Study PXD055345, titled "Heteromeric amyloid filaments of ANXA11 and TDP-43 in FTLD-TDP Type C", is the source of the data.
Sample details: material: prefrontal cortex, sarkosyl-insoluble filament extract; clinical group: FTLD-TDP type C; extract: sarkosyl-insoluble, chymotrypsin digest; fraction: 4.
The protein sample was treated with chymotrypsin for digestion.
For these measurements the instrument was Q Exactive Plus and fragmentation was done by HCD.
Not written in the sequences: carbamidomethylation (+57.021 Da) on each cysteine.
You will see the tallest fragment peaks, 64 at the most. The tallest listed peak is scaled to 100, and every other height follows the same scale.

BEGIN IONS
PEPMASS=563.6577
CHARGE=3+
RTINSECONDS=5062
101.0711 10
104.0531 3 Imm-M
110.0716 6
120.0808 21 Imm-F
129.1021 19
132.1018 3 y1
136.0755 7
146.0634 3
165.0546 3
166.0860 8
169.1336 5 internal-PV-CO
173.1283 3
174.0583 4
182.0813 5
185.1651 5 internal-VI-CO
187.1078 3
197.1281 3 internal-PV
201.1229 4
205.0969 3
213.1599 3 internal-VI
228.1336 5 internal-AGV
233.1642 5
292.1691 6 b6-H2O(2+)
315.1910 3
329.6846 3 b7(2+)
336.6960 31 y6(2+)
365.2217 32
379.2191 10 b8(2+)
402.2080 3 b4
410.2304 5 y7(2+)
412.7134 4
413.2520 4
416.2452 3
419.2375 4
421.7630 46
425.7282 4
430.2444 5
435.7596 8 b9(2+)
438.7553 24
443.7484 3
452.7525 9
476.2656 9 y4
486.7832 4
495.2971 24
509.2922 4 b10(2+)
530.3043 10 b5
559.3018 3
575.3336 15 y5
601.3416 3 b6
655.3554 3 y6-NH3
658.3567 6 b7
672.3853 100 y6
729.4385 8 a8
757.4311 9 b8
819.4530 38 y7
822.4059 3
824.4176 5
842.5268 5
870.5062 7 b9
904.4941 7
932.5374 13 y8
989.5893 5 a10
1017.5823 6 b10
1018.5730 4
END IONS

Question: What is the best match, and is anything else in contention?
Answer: SRSAKAGVIFPVGRML
Conf.: 99%

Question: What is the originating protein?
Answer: Core histone macro-H2A.1 (MACROH2A1, O75367), residues 14 to 29.